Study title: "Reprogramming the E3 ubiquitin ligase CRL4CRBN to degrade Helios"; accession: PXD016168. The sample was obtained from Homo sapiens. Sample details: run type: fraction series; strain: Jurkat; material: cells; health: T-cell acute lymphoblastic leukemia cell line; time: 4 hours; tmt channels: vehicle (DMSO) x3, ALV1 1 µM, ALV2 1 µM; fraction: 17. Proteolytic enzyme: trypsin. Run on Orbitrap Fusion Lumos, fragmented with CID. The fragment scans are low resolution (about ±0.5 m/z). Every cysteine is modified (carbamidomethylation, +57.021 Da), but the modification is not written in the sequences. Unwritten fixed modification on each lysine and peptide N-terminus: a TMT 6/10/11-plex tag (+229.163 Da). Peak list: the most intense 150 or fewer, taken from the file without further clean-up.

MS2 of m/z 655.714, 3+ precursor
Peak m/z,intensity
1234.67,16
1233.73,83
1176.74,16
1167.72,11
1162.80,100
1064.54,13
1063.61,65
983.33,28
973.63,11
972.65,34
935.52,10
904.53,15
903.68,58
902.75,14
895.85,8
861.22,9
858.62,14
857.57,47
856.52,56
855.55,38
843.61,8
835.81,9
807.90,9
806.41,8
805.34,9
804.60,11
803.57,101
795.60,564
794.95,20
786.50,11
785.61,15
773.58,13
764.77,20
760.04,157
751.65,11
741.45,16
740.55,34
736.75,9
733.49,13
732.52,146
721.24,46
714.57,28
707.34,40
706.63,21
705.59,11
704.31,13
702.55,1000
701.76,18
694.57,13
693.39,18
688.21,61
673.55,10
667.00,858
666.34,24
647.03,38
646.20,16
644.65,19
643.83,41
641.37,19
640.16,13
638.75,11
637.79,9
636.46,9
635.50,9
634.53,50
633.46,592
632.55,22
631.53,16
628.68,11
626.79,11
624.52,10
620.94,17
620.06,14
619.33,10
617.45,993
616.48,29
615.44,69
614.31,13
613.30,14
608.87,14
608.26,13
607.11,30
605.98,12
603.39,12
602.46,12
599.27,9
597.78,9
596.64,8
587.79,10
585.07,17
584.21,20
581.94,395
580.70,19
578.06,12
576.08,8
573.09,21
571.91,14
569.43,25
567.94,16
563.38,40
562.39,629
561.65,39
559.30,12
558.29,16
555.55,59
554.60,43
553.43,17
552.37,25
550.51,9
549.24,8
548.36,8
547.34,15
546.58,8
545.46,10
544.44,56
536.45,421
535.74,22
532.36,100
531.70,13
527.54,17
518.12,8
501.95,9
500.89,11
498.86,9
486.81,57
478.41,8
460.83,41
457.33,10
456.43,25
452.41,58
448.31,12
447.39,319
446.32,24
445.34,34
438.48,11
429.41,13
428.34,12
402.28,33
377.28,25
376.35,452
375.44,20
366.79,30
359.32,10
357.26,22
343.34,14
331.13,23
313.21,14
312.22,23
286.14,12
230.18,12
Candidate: ILLGNYCVAVADAK
Posterior probability: 99%
Modifications: only the fixed ones
Molecular formula: C83[13C]8H151N19[15N]2O24S
Intensity explained: 73%
Backbone bonds with an ion: 11 of 13
Organism: Homo sapiens
Neutral mass: 1964.120 Da
Fragment annotation: y5(2+) (366.79) | y1 (376.35) | y1 isotope (377.28) | y6(2+) (402.28) | y2 (447.39) | y2 isotope (448.31) | b2 (456.43) | b2 isotope (457.33) | y3-18 (544.44) | y3-18 isotope (545.46) | y3 (562.39) | y3 isotope (563.38) | b3 (569.43) | b8(2+) (581.94) | y4-18 (615.44) | b9(2+) (617.45) | y4 (633.46) | y4 isotope (634.53) | b10(2+) (667.00) | b11(2+) (702.55) | y5-18 (714.57) | y5 (732.52) | y5 isotope (733.49) | b5 (740.55) | b5 isotope (741.45) | b12(2+) (760.04) | b13(2+) (795.60) | y6 (803.57) | y6 isotope (804.60) | b6 (903.68) | b6 isotope (904.53) | b7 (1063.61) | b7 isotope (1064.54) | b8 (1162.80) | b9 (1233.73) | b9 isotope (1234.67)